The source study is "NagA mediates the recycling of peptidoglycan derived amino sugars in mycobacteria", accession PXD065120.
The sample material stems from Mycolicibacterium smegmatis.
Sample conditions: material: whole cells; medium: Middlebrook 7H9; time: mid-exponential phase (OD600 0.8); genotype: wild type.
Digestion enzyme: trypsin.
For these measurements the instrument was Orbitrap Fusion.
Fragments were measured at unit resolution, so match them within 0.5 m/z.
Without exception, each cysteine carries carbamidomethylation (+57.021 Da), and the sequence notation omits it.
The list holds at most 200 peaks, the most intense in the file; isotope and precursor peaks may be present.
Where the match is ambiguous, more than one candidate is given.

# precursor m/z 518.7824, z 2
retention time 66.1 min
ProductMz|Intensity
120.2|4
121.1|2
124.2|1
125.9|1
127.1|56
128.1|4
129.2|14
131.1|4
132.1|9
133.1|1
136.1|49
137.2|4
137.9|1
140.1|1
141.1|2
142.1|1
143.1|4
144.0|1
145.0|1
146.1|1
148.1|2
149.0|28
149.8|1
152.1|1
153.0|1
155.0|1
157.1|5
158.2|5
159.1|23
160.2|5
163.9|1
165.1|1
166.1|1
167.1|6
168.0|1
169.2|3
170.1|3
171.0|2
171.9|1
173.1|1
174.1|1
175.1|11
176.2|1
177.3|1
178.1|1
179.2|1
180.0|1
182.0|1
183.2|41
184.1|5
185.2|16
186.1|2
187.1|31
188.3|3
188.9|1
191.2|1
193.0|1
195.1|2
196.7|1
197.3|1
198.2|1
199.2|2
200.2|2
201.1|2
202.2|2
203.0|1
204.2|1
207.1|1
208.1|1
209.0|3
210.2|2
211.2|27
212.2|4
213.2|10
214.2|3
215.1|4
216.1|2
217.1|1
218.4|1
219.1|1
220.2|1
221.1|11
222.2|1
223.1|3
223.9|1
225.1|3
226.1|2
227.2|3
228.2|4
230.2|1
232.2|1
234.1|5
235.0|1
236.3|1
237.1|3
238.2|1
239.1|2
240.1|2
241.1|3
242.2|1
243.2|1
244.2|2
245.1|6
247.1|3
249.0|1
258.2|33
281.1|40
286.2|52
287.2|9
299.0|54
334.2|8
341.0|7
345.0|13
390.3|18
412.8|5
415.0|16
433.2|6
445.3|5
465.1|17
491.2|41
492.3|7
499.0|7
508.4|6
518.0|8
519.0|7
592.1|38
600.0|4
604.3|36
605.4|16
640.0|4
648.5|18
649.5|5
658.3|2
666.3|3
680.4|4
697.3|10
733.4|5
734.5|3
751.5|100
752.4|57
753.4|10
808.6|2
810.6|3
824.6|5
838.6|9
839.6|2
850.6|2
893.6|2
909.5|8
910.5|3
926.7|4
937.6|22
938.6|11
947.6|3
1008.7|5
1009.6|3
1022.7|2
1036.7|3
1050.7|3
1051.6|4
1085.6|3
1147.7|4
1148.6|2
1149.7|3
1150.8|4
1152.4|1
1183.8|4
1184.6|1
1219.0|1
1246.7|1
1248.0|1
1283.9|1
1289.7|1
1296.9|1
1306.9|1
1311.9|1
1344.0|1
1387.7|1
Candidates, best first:
#1 VWFITGASR 0.99
Modifications: none | Precursor error: +0.1 ppm | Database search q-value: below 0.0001 | Precursor neutral mass: 1035.550 Da
Marked peaks:
y_1 +R: 175.1
y_4 +GAS: 390.3
y_5 +T: 491.2
y_6 +I: 604.3
y_7 +F: 751.5
y_8 +W: 937.6
b_2 +VW: 286.2
b_3 +F: 433.2
y_1-17: 158.2
y_7-18: 733.4
a_2: 258.2
immonium F: 120.2
immonium W: 159.1
y_5 M+1: 492.3
y_6 M+1: 605.4
y_7 M+1: 752.4
y_8 M+1: 938.6